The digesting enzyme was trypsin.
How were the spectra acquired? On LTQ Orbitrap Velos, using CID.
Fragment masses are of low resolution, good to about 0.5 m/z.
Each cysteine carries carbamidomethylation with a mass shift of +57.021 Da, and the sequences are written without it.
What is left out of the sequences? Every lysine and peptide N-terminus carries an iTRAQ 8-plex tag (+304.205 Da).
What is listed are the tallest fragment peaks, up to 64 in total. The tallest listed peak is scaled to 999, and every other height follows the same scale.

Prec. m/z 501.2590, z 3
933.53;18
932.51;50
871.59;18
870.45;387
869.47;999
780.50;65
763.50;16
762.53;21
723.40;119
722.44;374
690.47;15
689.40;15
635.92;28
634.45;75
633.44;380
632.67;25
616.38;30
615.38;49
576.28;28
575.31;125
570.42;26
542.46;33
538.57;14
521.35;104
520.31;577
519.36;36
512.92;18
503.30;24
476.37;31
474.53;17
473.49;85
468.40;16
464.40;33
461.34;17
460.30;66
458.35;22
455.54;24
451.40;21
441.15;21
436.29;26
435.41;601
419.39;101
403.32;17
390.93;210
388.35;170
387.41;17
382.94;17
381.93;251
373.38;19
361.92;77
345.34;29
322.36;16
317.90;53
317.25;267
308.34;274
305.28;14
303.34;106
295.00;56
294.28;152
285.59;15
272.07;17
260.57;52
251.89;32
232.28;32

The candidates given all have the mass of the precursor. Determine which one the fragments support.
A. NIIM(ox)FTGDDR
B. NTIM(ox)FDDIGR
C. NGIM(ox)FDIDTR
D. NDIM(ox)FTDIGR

Answer: B
The matched b and y ions number 2 for A, 13 for B, 4 for C and 5 for D.

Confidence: 0.99
Fragment matches: y2 (232.28); y3 (345.34); y4 (460.30); y5 (575.31); y6 (722.44); y6 2+ (361.92); y7 (869.47); y7 2+ (435.41); y9 2+ (542.46); b1 (419.39); b2 (520.31); b3 (633.44); b3 2+ (317.25); b4 (780.50); b4 2+ (390.93); b5 2+ (464.40); b8 2+ (635.92); b2-NH3 (503.30); b3-H2O (615.38); b4-H2O (762.53); b7-H2O 2+ (570.42); y4 isotope (461.34); b2 isotope (521.35); y5 isotope (576.28); b3 isotope (634.45); y6 isotope (723.40); y7 isotope (870.45)